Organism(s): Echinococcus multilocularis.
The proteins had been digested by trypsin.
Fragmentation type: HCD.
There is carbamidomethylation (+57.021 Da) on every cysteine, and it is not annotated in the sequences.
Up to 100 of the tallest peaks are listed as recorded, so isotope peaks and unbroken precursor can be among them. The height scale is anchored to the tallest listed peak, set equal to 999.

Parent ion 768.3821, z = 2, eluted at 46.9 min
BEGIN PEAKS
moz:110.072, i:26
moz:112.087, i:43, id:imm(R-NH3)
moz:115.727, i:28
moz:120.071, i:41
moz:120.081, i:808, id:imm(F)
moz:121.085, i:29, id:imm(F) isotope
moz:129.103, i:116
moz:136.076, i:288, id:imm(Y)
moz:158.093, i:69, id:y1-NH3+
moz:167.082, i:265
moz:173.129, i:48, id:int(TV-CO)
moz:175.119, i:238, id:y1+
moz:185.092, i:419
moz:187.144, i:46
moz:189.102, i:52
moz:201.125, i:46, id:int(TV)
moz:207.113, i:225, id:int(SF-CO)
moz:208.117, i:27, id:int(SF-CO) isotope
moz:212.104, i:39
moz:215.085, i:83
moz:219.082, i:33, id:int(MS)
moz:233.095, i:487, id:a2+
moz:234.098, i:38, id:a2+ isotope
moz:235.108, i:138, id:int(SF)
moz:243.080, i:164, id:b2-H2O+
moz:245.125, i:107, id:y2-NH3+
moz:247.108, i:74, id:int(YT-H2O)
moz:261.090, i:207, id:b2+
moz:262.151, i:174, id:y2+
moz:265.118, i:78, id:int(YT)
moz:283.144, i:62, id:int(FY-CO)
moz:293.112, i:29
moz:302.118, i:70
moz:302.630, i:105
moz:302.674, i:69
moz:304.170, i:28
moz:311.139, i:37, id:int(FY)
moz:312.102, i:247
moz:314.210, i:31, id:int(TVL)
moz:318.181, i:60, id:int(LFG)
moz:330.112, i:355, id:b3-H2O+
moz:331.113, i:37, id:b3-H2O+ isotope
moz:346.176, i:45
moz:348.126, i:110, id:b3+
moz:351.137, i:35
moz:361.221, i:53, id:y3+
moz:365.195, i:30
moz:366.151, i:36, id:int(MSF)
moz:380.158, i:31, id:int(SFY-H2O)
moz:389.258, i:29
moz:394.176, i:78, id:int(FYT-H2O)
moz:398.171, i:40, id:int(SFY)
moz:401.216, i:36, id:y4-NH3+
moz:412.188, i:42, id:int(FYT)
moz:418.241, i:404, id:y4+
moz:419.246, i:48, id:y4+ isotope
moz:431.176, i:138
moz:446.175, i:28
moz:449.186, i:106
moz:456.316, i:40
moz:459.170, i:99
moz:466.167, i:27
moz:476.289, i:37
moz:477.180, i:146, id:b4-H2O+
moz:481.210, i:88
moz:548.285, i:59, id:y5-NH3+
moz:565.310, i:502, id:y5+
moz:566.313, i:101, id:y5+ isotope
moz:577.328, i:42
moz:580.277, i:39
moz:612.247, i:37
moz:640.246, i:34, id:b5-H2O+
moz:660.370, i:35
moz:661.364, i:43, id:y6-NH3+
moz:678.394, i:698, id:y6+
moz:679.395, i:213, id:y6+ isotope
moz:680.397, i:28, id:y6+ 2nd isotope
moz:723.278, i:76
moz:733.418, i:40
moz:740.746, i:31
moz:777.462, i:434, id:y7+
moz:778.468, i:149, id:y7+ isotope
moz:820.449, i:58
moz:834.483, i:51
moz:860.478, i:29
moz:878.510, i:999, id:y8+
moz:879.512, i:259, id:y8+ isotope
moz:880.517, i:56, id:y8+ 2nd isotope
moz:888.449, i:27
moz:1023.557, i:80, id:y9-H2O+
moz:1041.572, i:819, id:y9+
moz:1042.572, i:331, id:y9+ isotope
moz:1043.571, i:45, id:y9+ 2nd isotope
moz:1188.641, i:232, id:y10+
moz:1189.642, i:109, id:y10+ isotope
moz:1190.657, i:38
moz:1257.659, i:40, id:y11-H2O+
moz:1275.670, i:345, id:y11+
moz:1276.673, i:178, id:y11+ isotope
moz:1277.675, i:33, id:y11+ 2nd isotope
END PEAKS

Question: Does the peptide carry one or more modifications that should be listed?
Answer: No, nothing to report.

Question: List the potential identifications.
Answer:
1. EMSFYTVLFGVSR [very high]

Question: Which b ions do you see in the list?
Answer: b2 and b3.